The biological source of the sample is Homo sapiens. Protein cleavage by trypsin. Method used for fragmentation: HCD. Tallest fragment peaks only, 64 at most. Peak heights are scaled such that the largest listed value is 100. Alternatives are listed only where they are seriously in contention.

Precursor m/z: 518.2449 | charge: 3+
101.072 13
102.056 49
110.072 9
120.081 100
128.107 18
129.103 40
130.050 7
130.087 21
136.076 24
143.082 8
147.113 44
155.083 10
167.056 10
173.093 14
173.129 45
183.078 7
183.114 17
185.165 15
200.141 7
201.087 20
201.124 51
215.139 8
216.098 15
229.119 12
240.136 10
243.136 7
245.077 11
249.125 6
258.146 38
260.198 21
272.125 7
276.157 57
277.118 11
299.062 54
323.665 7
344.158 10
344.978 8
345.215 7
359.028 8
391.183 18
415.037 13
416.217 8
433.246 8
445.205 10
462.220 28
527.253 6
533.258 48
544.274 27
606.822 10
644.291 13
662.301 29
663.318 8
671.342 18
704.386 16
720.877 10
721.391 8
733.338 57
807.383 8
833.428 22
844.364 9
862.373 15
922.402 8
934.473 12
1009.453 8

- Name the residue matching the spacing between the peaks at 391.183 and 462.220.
  Difference 71.037, in line with alanine (A) (residue mass 71.037).

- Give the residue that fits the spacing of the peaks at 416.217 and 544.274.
  A residue mass of 128.059, that of glutamine (Q), matches the observed gap of 128.057.

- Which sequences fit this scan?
  VTSQQFEAEAADEK
Certainty: confident

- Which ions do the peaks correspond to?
  101.072 imm. Q; 102.056 imm. E; 120.081 imm. F; 129.103 y(1)-H2O; 130.087 y(1)-NH3; 143.082 AA internal; 147.113 y(1); 173.093 EA-CO internal; 173.129 a(2); 183.078 EA-H2O internal; 183.114 b(2)-H2O; 201.087 EA internal; 201.124 b(2); 216.098 SQ internal; 245.077 DE internal; 249.125 FE-CO internal; 258.146 y(2)-H2O; 272.125 AEA internal; 276.157 y(2); 277.118 FE internal; 344.158 SQQ internal; 391.183 y(3); 416.217 b(4); 445.205 TSQQ internal; 462.220 y(4); 533.258 y(5); 544.274 b(5); 644.291 y(6)-H2O; 662.301 y(6); 733.338 y(7); 844.364 y(8)-H2O; 862.373 y(8); 1009.453 y(9)

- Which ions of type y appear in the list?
  y1, y2, y3, y4, y5, y6, y7, y8 and y9.